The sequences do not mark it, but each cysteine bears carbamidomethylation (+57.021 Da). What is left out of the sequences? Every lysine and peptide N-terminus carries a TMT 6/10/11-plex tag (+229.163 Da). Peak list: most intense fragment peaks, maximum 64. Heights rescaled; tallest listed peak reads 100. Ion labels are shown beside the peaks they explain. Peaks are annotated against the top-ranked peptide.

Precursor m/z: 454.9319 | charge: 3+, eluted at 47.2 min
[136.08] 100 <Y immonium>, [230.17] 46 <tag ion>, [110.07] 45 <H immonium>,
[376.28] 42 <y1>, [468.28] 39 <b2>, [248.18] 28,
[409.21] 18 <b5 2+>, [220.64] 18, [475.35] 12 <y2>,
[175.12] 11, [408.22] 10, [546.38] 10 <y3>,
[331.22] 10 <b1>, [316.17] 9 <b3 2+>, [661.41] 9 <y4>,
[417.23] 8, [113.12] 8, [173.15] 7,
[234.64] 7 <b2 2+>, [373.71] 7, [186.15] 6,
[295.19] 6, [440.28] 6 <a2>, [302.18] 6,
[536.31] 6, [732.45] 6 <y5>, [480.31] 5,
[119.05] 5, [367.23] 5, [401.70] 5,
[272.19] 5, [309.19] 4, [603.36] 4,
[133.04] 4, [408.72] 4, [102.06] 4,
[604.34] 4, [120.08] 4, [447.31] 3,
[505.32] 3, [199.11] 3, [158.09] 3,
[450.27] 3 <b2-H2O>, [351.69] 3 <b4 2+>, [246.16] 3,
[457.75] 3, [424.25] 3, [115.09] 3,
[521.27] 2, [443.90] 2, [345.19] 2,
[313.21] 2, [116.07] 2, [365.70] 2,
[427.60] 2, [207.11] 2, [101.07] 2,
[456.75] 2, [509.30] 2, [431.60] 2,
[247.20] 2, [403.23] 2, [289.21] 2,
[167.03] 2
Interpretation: THYADAVK
P(correct): 55%
Next best: TYHADAVK [20%]
The order of two neighbouring residues is in doubt.
Measured neutral mass: 1361.774 Da

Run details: The biological source of the sample is Canis lupus familiaris. The sample: material: cerebrospinal fluid; multiplexed groups: intervertebral disc herniation and healthy control, with pooled internal standard. Cleavage enzyme: trypsin. Spectrometer: Q Exactive Plus.